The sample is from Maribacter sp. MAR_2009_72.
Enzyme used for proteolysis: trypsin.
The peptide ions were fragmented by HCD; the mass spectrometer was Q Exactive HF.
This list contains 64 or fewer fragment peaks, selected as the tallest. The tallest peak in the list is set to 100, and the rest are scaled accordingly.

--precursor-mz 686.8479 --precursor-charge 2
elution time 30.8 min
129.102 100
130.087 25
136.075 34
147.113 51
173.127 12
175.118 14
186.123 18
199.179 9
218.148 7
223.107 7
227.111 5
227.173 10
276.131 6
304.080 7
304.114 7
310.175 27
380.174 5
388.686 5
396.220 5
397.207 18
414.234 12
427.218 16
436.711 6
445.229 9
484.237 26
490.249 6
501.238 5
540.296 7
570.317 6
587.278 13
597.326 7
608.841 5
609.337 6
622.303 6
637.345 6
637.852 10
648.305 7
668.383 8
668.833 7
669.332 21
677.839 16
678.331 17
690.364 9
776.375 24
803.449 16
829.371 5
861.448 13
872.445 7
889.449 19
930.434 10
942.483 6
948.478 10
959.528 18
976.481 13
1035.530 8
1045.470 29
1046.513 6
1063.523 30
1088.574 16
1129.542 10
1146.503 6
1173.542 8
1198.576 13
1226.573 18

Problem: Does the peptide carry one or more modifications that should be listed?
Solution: No.

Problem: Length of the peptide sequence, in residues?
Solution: Number of residues: 11.

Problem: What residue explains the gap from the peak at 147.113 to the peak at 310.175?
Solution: gap=163.062; residue=tyrosine (Y); residue mass=163.063

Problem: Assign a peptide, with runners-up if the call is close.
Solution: SREQFQLSSYK
Estimated probability: 0.99

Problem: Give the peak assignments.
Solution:
- 129.102: y1-H2O
- 147.113: y1
- 136.075: immonium Y
- 1063.523: b9
- 310.175: y2
- 484.237: y4
- 130.087: y1-NH3
- 776.375: b6
- 889.449: b7
- 397.207: y3
- 1226.573: b10
- 678.331: parent-NH3 2+
- 677.839: parent-H2O 2+
- 976.481: b8
- 1198.576: a10
- 1129.542: y9
- 445.229: b7 2+
- 872.445: y7
- 597.326: y5
- 648.305: b5
- 436.711: b7-NH3 2+
- 276.131: int. QF
- 388.686: b6 2+
- 501.238: b4
- 380.174: y3-NH3
- 227.111: b2-NH3

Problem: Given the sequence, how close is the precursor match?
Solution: Calculation gives m/z 686.8464, hence an error of +2.2 ppm.

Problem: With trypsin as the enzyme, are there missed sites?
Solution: The number of missed sites is 1: after R2.

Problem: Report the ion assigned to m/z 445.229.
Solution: m/z 445.229 is identified as b7 2+, representing the first 7 residues (SREQFQL), charge 2+.